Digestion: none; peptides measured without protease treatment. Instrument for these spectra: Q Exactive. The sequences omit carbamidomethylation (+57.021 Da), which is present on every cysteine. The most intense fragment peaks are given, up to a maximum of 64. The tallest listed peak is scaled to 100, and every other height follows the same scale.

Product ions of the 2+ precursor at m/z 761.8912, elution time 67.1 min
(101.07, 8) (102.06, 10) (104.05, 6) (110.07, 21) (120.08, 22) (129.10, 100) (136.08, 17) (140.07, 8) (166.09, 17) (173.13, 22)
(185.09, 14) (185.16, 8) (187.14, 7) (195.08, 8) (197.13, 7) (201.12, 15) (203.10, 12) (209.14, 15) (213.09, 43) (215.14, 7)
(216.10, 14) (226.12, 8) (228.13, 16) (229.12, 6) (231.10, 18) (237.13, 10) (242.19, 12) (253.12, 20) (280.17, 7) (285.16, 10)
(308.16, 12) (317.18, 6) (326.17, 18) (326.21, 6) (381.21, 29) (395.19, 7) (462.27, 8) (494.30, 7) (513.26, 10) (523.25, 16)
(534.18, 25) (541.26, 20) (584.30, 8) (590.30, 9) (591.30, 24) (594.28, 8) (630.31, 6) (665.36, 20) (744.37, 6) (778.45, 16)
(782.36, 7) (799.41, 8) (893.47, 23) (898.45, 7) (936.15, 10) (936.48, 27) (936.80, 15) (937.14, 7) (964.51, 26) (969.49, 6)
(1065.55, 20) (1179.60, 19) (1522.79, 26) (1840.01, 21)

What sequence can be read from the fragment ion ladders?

The 2+ precursor at m/z 761.8912 corresponds to a neutral mass of 1521.768 Da.

y ladder, read from the C-terminal end, beginning with water plus a proton (19.018):
y1 166.09: +147.07 = F
y2 253.12: +87.03 = S
y3 381.21: +128.09 = K
y4 494.30: +113.09 = L/I
y6 665.36: +171.06 = a gap that fits G + N (order open)
y7 778.45: +113.09 = L/I
y8 893.47: +115.02 = D
y9 964.51: +71.04 = A
y10 1065.55: +101.04 = T
y11 1179.60: +114.05 = N
Mass difference, last y ion to MH+: 343.18 = an open gap

b ladder as read from the N-terminus, with a proton (1.007) as the base:
b2 231.10: +230.09 = a gap that fits E + T, or M + V (order open)
b 630.31: +399.21 = an open gap

The complement of y 1179.60 lies 113.08 from b 231.10: L/I

Together the steps give [gap 230.09]LNTADL[gap 171.06]LKSF, with each open stretch written as its mass. Each L may be isoleucine.

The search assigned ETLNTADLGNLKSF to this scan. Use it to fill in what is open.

ET accounts for the 230.09 gap (calc. 230.090).
GN accounts for the 171.06 gap (calc. 171.064).
The whole peptide comes to 1521.767 Da, against 1521.768 measured.

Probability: 0.99
Marked peaks: y1 166.09 | y2 253.12 | y3 381.21 | y4 494.30 | y6 665.36 | y7 778.45 | y8 893.47 | y9 964.51 | y10 1065.55 | y11 1179.60 | y11++ 590.30 | b2 231.10 | b6 630.31 | b2-H2O 213.09 | b3-H2O 326.17 | b5-H2O 541.26 | a1 102.06 | a2 203.10 | internal LGN 285.16 | imm. F 120.08